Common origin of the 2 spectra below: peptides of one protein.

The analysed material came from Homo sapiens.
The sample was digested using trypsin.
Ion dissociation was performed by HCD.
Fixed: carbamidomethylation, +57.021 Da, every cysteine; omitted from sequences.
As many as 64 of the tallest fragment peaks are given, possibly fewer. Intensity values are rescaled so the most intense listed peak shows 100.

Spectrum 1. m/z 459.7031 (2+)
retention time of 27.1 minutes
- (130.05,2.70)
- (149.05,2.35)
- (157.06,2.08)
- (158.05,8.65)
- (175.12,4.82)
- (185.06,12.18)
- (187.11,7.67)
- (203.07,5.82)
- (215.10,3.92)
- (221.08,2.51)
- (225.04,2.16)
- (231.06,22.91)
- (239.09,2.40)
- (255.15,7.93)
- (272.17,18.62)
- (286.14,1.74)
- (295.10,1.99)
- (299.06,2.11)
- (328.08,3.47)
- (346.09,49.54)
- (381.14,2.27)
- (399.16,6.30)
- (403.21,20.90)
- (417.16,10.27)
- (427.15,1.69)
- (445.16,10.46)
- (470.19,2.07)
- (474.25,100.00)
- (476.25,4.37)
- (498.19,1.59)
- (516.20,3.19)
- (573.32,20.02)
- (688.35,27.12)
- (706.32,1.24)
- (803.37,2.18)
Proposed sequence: N[Deamidated]DDVAMPR (99%)
Annotation: y1 175.12 | internal DV-28 187.11 | a2 203.07 | internal DV 215.10 | b2 231.06 | y2-17 255.15 | y2 272.17 | internal DVA 286.14 | b3-18 328.08 | b3 346.09 | y3 403.21 | a4 417.16 | b4-18 427.15 | b4 445.16 | y4 474.25 | b5-18 498.19 | b5 516.20 | y5 573.32 | y6 688.35 | y7 803.37

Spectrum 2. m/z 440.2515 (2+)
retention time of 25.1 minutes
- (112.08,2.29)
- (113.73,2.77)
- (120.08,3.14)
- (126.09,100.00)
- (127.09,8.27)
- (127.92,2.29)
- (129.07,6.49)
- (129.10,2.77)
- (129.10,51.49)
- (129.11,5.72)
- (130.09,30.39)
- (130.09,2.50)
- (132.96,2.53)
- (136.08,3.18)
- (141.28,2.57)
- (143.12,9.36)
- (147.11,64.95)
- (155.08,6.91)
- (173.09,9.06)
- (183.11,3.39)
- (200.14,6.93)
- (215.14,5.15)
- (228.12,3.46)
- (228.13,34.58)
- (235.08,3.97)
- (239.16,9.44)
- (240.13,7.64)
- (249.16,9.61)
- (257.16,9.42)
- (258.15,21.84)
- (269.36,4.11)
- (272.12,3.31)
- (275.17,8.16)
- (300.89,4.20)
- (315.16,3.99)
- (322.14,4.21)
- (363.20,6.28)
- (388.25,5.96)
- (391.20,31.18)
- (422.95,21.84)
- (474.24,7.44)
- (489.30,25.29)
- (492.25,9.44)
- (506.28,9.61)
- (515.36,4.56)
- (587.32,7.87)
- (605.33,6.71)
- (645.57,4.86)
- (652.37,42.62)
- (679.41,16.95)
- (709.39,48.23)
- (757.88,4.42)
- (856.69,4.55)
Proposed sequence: [Acetyl]-KGYTLQK (99%)
Annotation: y1-18 129.10 | y1-17 130.09 | imm(Y) 136.08 | a1 143.12 | y1 147.11 | a2 200.14 | internal TL 215.14 | b2 228.13 | y2-18 257.16 | y2-17 258.15 | y2 275.17 | internal GYT 322.14 | a3 363.20 | y3 388.25 | b3 391.20 | b4-18 474.24 | y4 489.30 | b4 492.25 | b5-18 587.32 | b5 605.33 | y5 652.37 | y6 709.39

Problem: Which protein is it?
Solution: Pyridoxal phosphate phosphatase PHOSPHO2 (PHOSPHO2, Q8TCD6).

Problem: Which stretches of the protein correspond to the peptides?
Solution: NDDVAMPR (192-199), KGYTLQK (200-206).

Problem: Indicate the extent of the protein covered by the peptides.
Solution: Covered residues: 15/241 (6%).